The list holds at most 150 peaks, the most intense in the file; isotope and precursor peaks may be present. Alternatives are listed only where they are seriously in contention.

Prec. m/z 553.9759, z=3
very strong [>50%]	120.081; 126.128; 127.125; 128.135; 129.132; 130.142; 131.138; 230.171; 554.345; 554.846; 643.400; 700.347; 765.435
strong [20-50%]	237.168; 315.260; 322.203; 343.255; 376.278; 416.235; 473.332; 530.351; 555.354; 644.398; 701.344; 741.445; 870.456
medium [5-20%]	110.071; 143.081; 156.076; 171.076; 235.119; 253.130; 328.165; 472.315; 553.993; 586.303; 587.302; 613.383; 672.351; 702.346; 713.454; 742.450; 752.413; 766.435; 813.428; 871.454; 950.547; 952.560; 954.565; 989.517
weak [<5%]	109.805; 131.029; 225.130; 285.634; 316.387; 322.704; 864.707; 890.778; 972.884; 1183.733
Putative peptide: (+229.16)-GEP(+15.99)GNIGFP(+15.99)GPK(+229.16)
Probability: 0.75
Lower-ranked matches: none
Observed mass: 1658.906 Da
Marked peaks: y1 +K(+229.16) at 376.278, y2 +P at 473.332, y2^2 at 237.168, y3 +G at 530.351, y4 +P(+15.99) at 643.400, y4^2 at 322.203, b2 +(+229.16)-GE at 416.235, b4 +P(+15.99)G at 586.303, b5 +N at 700.347, b6 +I at 813.428, b7 +G at 870.456, a5 at 672.351, P(+15.99)G-CO internal at 143.081, P(+15.99)G internal at 171.076, imm(F) at 120.081, intact tag at 230.171, reporter at 126.128, reporter at 127.125, reporter at 128.135, reporter at 129.132, reporter at 130.142, reporter at 131.138, y4^2+i at 322.704, b4+i at 587.302, y4+i at 644.398, b5+i at 701.344, b5+2i at 702.346, b7+i at 871.454

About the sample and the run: The origin of the sample is Homo sapiens. The sample: run type: fraction series; material: synovial tissue; mixed groups: rheumatoid arthritis pools and osteoarthritis pools; extract: high pH reversed-phase peptide fraction. Enzymatic digestion was performed using trypsin. Instrument = Q Exactive; fragmentation = HCD.